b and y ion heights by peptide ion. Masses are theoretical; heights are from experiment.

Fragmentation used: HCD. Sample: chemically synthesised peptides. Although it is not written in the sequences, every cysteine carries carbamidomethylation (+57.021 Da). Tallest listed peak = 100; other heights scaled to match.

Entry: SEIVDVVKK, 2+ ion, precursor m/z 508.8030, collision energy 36
147.113  11 "y1",
217.082  100 "b2",
275.208  39 "y2",
294.689  1 "y5 2+",
330.166  16 "b3",
344.224  2 "y6 2+",
374.276  19 "y3",
400.766  3 "y7 2+",
429.234  1 "b4",
465.287  1 "y8 2+",
473.345  18 "y4",
544.261  2 "b5",
588.372  39 "y5",
643.330  1 "b6",
687.440  50 "y6",
800.524  30 "y7",
929.567  1 "y8"

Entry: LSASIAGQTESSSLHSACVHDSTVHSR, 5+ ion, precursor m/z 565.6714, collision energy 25
201.123  16 "b2",
272.160  12 "b3",
359.193  5 "b4",
399.210  1 "y3",
472.277  6 "b5",
498.229  4 "y13 3+",
543.314  2 "b6",
564.934  2 "y15 3+",
593.945  6 "y16 3+",
622.955  52 "y17 3+",
634.794  12 "y11 2+",
665.969  32 "y18 3+",
678.310  10 "y12 2+",
699.652  100 "y19 3+",
742.338  4 "y20 3+",
742.675  4 "b22 3+",
746.839  9 "y13 2+",
761.345  25 "y21 3+",
785.024  19 "y22 3+",
801.385  2 "y7",
933.929  7 "y17 2+"

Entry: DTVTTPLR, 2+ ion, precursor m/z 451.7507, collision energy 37
175.119  43 "y1",
217.082  32 "b2",
385.256  29 "y3",
486.303  29 "y4",
587.351  100 "y5",
686.420  35 "y6"

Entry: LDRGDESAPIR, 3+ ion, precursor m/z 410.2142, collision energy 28
175.119  15 "y1",
193.132  29 "y3 2+",
228.650  4 "y4 2+",
229.118  2 "b2",
272.166  2 "y5 2+",
279.138  4 "b5 2+",
288.203  8 "y2",
343.659  5 "b6 2+",
385.256  100 "y3",
387.175  6 "b7 2+",
456.293  15 "y4",
500.762  5 "y9 2+",
543.325  15 "y5",
557.268  13 "b5",
558.276  26 "y10 2+",
672.367  3 "y6",
686.310  14 "b6",
773.342  20 "b7",
787.394  5 "y7",
844.380  6 "b8"

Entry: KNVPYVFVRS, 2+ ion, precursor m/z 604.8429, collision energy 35
106.050  1 "y1",
243.145  12 "b2",
262.151  3 "y2",
342.214  25 "b3",
434.240  6 "y7 2+",
483.774  1 "y8 2+",
508.288  7 "y4",
552.322  1 "b9 2+",
602.330  1 "b5",
607.356  6 "y5",
701.398  1 "b6",
770.420  8 "y6",
848.466  1 "b7",
867.472  100 "y7",
966.541  12 "y8",
1080.584  15 "y9"

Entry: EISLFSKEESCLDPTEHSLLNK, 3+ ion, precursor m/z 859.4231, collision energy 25
147.113  7 "y1",
243.134  15 "b2",
261.156  12 "y2",
330.166  11 "b3",
356.211  3 "y6 2+",
374.240  7 "y3",
420.732  1 "y7 2+",
443.250  6 "b4",
487.324  4 "y4",
519.783  100 "y9 2+",
532.269  1 "b9 2+",
574.356  8 "y5",
577.296  12 "y10 2+",
590.318  4 "b5",
633.838  5 "y11 2+",
655.800  2 "b11 2+",
677.350  1 "b6",
711.415  9 "y6",
713.853  3 "y12 2+",
757.369  6 "y13 2+",
769.856  7 "b13 2+",
805.445  2 "b7",
821.891  4 "y14 2+",
840.457  6 "y7",
886.412  8 "y15 2+",
934.488  3 "b8",
941.505  5 "y8",
950.459  9 "y16 2+",
993.975  24 "y17 2+",
1001.957  3 "b17 2+",
1038.558  45 "y9",
1045.473  4 "b18 2+",
1063.531  6 "b9",
1067.510  31 "y18 2+",
1102.015  3 "b19 2+",
1124.052  8 "y19 2+",
1150.563  3 "b10",
1153.585  16 "y10",
1158.557  12 "b20 2+",
1167.568  42 "y20 2+",
1215.578  7 "b21 2+",
1266.669  3 "y11",
1310.593  3 "b11",
1538.704  18 "b13"

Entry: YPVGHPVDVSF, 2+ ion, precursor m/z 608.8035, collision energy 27
166.086  88 "y1",
253.118  100 "y2",
261.123  13 "b2",
352.187  4 "y3",
360.192  4 "b3",
375.700  4 "b7 2+",
433.214  61 "b8 2+",
482.748  20 "b9 2+",
526.264  34 "b10 2+",
527.272  28 "y10 2+",
554.272  35 "b5",
663.335  13 "y6",
750.393  16 "b7",
857.415  10 "y8",
865.420  44 "b8",
956.484  18 "y9",
964.489  82 "b9",
1051.521  39 "b10",
1053.536  13 "y10"